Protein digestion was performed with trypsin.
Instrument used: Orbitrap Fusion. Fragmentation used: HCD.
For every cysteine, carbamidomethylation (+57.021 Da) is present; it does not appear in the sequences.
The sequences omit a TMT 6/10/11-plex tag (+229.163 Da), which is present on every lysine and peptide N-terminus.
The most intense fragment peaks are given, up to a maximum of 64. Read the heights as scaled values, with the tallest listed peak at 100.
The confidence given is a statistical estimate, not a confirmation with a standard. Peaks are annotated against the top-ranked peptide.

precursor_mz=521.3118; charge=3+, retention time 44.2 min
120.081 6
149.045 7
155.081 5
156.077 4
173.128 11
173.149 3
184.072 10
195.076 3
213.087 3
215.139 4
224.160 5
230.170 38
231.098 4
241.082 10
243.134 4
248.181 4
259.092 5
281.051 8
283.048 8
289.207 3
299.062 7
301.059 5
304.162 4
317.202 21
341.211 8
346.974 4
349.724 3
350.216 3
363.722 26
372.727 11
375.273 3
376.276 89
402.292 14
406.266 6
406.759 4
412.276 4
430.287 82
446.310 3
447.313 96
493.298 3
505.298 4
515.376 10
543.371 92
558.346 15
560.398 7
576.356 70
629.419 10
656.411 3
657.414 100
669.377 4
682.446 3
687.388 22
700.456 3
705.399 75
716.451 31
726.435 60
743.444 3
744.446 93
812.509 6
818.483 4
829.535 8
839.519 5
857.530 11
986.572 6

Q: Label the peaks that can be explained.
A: 376.276 y1 +K | 447.313 y2 +A | 224.160 y2^2 | 576.356 y3 +E | 705.399 y4 +E | 818.483 y5 +L | 317.202 b1 +S | 430.287 b2 +L | 543.371 b3 +L | 657.414 b4 +N | 744.446 b5 +S | 857.530 b6 +L | 986.572 b7 +E | 558.346 y3-H2O | 687.388 y4-H2O | 412.276 b2-H2O | 726.435 b5-H2O | 839.519 b6-H2O | 289.207 a1 | 402.292 a2 | 515.376 a3 | 629.419 a4 | 716.451 a5 | 829.535 a6 | 215.139 int. LE-CO | 231.098 int. EE-CO | 241.082 int. EE-H2O | 243.134 int. LE | 259.092 int. EE | 230.170 intact tag

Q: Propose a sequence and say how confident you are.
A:
1) SLLNSLEEAK	99%

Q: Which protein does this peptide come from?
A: Clusterin (Clu, P05371), residues 68 to 77.

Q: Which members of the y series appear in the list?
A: y1, y2, y3, y4 and y5.